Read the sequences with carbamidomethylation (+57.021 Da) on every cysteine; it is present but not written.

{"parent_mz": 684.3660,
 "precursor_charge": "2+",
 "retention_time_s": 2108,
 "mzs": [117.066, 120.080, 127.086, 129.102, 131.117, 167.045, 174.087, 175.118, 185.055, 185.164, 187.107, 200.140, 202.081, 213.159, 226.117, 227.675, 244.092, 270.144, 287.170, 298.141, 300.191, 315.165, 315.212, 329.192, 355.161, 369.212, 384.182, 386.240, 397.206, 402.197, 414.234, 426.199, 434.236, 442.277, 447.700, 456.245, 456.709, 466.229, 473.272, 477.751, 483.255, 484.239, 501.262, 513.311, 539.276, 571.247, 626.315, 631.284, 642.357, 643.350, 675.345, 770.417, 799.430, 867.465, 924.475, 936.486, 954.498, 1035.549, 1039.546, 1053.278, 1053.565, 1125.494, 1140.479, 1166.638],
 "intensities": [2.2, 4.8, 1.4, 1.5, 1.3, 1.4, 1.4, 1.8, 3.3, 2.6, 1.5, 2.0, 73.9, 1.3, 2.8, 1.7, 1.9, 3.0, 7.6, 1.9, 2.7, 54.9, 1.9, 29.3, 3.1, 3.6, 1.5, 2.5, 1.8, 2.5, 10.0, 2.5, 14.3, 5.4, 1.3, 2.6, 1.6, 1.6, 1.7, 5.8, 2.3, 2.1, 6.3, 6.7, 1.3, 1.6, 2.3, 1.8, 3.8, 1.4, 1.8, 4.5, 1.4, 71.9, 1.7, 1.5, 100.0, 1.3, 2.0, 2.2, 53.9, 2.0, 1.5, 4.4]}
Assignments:
- 175.118: y1 +R
- 329.192: y3 +PG
- 442.277: y4 +L
- 513.311: y5 +A
- 642.357: y6 +E
- 770.417: y7 +Q
- 867.465: y8 +P
- 434.236: y8++
- 954.498: y9 +S
- 477.751: y9++
- 1053.565: y10 +V
- 1166.638: y11 +I
- 202.081: b2 +SN
- 315.165: b3 +I
- 414.234: b4 +V
- 501.262: b5 +S
- 1039.546: b10
- 936.486: y9-H2O
- 1035.549: y10-H2O
- 185.055: b2-NH3
- 298.141: b3-NH3
- 397.206: b4-NH3
- 483.255: b5-H2O
- 484.239: b5-NH3
- 174.087: a2
- 287.170: a3
- 386.240: a4
- 473.272: a5
- 185.164: internal IV-CO
- 187.107: internal VS
- 213.159: internal IV
- 226.117: internal PQ
- 300.191: internal IVS
- 355.161: internal PQE
- 426.199: internal PQEA
Best candidate: SNIVSPQEALPGR
Confidence in the match: 0.99
Modified residues: none; Calculated monoisotopic mass: 1366.7205 Da; Precursor error: -2.2 ppm; Protein match: Mitochondrial peptide methionine sulfoxide reductase (MSRA, Q9UJ68); Position in protein: 28-40; Species: Homo sapiens; Observed mass: 1366.717 Da; Peptide ends: one end was not made by the enzyme; Residues whose order the peaks leave open: S1-N2, P11-G12

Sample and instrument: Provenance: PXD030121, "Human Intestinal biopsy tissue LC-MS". Origin (species): Homo sapiens. Conditions of this sample: material: colon biopsy tissue; clinical group: severe ulcerative colitis; treatment: none (no infliximab history). The proteins were cleaved with trypsin. Instrument: Orbitrap Exploris 480 (fragmentation by HCD).